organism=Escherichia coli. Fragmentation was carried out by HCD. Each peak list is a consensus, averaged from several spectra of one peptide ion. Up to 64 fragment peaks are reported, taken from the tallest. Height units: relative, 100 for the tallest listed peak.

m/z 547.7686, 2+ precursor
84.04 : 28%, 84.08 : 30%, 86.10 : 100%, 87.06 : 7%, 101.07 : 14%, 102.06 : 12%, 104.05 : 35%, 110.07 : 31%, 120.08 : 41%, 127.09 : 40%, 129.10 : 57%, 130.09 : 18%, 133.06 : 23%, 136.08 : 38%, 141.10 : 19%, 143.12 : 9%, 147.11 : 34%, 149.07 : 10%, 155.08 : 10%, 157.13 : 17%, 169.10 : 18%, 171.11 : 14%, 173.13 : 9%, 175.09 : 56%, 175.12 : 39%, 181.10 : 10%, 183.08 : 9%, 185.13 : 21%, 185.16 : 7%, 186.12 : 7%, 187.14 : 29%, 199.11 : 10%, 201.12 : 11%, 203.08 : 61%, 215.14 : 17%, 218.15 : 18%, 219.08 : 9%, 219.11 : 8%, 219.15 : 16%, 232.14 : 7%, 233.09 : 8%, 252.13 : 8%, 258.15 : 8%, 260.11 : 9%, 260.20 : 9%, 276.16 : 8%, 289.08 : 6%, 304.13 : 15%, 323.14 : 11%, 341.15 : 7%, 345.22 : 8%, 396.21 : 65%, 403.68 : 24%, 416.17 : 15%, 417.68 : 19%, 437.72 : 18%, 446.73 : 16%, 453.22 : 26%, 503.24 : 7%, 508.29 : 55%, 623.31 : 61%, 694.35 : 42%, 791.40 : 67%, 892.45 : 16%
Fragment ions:
| m/z | ion |
|---|---|
| 175.12 | y1 +R |
| 232.14 | y2 +G |
| 345.22 | y3 +I |
| 508.29 | y4 +Y |
| 623.31 | y5 +N(+0.98) |
| 694.35 | y6 +A |
| 791.40 | y7 +P |
| 396.21 | y7(2+) |
| 892.45 | y8 +T |
| 446.73 | y8(2+) |
| 203.08 | b2 +AM |
| 304.13 | b3 +T |
| 437.72 | y8-H2O(2+) |
| 503.24 | y9-H2O(2+) |
| 175.09 | a2 |
| 141.10 | PA-CO internal |
| 143.12 | IG-CO internal |
| 169.10 | PA internal |
| 171.11 | IG internal |
| 181.10 | TP-H2O internal |
| 199.11 | TP internal |
| 233.09 | MT internal |
| 86.10 | Imm-L/I |
| 104.05 | Imm-M |
| 136.08 | Imm-Y |
Candidate: AMTPAN(+0.98)YIGR [near certain]
Elemental formula: C47H75N13O15S
Bonds covered: 8 of 9
Source protein: Adenylosuccinate lyase (purB, P0AB89)
Stretches of unproven order: A1-M2